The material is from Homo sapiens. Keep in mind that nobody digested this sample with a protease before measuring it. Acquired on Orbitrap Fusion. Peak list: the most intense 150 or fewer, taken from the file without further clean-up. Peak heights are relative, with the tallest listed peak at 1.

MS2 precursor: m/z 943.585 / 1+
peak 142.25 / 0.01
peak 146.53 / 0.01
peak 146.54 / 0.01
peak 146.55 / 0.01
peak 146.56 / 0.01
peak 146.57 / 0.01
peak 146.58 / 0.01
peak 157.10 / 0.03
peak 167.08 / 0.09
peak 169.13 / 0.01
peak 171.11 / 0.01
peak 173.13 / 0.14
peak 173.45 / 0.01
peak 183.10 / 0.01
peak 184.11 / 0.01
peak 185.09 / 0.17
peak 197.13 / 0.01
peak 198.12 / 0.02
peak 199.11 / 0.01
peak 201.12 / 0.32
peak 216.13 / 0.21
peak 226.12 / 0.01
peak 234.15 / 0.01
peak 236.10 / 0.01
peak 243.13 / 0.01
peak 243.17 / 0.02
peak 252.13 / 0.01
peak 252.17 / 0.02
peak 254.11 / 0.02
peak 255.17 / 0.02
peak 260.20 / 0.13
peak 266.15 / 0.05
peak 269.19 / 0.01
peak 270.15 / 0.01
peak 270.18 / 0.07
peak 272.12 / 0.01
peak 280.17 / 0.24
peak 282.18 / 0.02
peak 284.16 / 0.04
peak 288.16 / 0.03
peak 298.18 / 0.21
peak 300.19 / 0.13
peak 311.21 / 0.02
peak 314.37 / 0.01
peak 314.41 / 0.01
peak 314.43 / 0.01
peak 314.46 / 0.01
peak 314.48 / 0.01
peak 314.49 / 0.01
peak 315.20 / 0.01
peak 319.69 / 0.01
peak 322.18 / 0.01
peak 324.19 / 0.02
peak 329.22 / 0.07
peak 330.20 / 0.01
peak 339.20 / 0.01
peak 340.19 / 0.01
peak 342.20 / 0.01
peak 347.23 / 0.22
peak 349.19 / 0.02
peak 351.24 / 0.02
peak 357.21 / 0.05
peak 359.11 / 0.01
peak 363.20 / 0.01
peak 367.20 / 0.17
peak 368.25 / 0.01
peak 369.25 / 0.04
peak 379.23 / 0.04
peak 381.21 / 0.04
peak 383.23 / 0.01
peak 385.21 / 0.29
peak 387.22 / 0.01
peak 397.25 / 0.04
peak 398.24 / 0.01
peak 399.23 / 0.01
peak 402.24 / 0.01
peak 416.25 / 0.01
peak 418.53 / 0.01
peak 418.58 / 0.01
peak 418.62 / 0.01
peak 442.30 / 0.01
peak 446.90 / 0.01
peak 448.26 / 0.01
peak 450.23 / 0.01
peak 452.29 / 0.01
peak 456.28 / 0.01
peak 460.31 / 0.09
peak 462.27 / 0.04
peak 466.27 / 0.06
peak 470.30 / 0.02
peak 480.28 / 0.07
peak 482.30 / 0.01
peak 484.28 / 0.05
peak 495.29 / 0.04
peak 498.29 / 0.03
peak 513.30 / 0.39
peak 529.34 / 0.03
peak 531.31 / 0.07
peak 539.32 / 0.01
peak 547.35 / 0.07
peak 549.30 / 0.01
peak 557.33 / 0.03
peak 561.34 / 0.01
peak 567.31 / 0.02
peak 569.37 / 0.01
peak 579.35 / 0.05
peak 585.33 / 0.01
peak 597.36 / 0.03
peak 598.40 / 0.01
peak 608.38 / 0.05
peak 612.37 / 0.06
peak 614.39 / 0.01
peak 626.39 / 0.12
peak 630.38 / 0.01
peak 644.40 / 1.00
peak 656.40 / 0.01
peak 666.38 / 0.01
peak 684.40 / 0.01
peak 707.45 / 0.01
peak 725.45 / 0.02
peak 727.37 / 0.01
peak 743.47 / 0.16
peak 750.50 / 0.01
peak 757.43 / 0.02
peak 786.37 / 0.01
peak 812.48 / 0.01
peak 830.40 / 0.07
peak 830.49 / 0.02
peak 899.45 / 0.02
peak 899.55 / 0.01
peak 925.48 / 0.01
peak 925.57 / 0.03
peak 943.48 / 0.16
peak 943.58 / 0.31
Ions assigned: 260.20 y2, 347.23 y3, 460.31 y4, 547.35 y5, 644.40 y6, 743.47 y7, 201.12 b2, 300.19 b3, 397.25 b4, 484.28 b5, 597.36 b6, 684.40 b7, 329.22 y3-H2O, 442.30 y4-H2O, 529.34 y5-H2O, 626.39 y6-H2O, 725.45 y7-H2O, 379.23 b4-H2O, 466.27 b5-H2O, 579.35 b6-H2O, 666.38 b7-H2O, 173.13 a2, 369.25 a4, 456.28 a5, 569.37 a6, 656.40 a7, 925.57 precursor-H2O, 943.58 precursor, 157.10 PS-CO internal, 167.08 PS-H2O internal, 169.13 VP-CO internal, 185.09 PS internal, 197.13 VP internal, 198.12 SK-H2O internal, 216.13 SK internal, 266.15 VPS-H2O internal, 270.15 SIS-H2O internal, 280.17 PSI-H2O internal, 284.16 VPS internal, 288.16 SIS internal, 298.18 PSI internal, 383.23 VVPS internal, 385.21 PSIS internal, 416.25 SISK internal, 513.30 PSISK internal
What it could be: {"TVVPSISKL": "almost certain"}
Bond coverage: 6 of 8
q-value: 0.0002
Observed mass: 942.578 Da